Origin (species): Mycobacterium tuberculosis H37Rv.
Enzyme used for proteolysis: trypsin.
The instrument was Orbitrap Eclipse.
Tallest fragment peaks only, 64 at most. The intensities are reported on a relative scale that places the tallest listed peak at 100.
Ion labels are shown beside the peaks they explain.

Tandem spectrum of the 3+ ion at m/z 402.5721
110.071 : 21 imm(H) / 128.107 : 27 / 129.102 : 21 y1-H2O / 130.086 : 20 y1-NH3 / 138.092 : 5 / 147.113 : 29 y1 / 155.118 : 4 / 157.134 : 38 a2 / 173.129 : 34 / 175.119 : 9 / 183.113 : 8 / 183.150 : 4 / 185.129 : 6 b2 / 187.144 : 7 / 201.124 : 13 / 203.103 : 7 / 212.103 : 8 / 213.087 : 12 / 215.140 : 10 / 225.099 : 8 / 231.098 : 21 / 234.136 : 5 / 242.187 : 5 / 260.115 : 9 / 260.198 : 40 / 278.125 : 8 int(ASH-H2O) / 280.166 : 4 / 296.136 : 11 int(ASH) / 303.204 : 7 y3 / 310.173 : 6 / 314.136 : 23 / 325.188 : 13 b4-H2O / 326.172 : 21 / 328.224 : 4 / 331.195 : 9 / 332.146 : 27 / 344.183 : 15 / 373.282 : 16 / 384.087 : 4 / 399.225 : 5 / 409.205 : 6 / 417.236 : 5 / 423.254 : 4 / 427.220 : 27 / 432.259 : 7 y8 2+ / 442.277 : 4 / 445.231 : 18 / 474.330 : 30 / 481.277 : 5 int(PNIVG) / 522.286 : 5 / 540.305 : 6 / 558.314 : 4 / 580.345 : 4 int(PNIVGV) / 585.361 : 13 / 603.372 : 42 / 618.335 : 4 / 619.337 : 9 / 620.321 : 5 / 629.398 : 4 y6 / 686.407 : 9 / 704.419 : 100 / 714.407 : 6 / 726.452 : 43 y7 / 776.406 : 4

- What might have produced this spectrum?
    ALASHPNIVGVK, 99%
Probable second peptide in the scan: VTETLLK (2+, m/z 402.25): 201.12 = b2, 260.20 = y2, 373.28 = y3, 474.33 = y4, 603.37 = y5, 704.42 = y6